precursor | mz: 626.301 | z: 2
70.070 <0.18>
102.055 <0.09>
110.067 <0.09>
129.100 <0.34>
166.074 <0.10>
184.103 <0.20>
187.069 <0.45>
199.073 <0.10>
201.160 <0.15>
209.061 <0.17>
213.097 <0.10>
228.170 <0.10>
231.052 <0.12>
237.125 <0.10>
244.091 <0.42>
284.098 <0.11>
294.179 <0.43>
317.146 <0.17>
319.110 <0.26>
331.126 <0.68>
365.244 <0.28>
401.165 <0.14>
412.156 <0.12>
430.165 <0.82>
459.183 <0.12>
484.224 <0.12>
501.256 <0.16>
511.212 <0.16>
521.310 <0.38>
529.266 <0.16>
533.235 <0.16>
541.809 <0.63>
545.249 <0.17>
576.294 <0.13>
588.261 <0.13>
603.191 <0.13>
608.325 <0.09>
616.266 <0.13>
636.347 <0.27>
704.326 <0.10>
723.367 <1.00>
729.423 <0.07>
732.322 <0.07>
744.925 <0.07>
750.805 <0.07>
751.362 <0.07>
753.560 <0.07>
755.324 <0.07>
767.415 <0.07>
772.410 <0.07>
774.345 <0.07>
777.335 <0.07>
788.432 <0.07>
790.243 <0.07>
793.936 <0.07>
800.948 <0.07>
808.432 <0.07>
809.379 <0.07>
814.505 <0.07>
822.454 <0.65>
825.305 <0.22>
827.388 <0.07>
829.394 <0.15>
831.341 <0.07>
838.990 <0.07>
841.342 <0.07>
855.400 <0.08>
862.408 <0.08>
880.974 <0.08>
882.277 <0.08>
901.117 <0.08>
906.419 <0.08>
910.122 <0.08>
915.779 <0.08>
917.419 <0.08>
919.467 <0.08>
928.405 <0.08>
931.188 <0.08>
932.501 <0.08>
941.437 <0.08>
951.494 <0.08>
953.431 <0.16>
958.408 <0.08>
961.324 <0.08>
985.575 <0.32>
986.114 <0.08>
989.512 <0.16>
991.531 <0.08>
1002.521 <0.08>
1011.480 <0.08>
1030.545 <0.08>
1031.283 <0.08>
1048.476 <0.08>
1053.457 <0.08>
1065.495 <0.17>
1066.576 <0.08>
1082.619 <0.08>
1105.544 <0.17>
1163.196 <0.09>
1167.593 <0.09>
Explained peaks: [(294.179, "y2"), (521.310, "y4"), (636.347, "y5"), (723.367, "y6"), (187.069, "b2"), (430.165, "b4"), (616.266, "b6"), (958.408, "b9"), (932.501, "y8-H2O"), (1048.476, "y9-NH3"), (511.212, "b5-H2O"), (841.342, "b8-H2O"), (588.261, "a6"), (331.126, "internal SDQ"), (102.055, "immonium E")]
Top candidate: GEDQVSDQVKF - almost certain
Intensity explained: 31%; Backbone bonds with an ion: 6 of 10; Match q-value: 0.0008; Taxon: Homo sapiens; Order not fixed by the main ion series: G1-E2, D3-Q4, Q8-V9, K10-F11

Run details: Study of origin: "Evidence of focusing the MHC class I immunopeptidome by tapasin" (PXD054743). Sample: Homo sapiens. Take into account that no protease digestion was applied to these peptides. The data come from TripleTOF 5600.